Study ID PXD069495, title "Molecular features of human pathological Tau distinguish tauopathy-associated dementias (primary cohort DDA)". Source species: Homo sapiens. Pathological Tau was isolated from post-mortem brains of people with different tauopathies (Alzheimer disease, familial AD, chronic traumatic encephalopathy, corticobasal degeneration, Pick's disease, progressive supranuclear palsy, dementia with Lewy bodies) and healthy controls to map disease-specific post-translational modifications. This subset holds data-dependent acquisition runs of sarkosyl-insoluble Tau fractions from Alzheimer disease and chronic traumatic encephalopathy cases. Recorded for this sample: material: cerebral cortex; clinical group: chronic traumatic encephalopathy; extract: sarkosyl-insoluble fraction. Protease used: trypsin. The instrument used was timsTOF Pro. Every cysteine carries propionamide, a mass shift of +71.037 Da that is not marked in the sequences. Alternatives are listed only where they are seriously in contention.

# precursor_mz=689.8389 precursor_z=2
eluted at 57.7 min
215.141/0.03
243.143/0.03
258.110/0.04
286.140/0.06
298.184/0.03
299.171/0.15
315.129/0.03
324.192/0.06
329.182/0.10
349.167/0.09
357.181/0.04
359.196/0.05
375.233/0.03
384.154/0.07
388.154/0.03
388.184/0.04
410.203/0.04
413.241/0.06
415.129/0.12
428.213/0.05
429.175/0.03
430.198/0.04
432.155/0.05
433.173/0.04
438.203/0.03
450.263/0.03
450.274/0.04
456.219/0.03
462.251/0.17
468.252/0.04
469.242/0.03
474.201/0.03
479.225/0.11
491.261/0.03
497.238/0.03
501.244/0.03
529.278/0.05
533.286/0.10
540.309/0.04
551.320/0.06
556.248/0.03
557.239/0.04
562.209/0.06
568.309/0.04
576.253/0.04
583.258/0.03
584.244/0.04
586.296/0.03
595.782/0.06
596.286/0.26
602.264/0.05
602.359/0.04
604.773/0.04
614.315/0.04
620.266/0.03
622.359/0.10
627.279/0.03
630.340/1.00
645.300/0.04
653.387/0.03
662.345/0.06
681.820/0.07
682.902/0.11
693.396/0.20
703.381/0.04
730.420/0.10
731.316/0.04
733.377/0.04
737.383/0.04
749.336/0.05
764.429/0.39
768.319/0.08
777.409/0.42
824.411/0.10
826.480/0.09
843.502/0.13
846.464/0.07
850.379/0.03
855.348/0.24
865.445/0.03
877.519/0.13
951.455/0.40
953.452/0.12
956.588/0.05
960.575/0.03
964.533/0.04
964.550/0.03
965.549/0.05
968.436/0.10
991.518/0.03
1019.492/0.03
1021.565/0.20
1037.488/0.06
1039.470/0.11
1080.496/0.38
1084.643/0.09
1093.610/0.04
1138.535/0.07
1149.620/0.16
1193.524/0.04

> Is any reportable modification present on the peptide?
Modifications to report: none.

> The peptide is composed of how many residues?
Its length is 11 residues.

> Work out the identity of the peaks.
349.167 y2, 462.251 y3, 533.286 y4, 630.340 y5, 777.409 y6, 951.455 y7, 1080.496 y8, 604.773 y9(2+), 299.171 b3, 428.213 b4, 602.264 b5, 749.336 b6, 595.782 y9-H2O(2+), 410.203 b4-H2O, 584.244 b5-H2O, 731.316 b6-H2O, 432.155 QEC internal

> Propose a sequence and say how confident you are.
{"GLQECFPAICR": 0.99}

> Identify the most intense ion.
At m/z 630.340: y5, corresponding to the last 5 residues (PAICR), charge 1+.

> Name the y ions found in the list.
y2, y3, y4, y5, y6, y7, y8 and y9.

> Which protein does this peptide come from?
WD repeat-containing protein 7 (WDR7, Q9Y4E6), residues 1345 to 1355.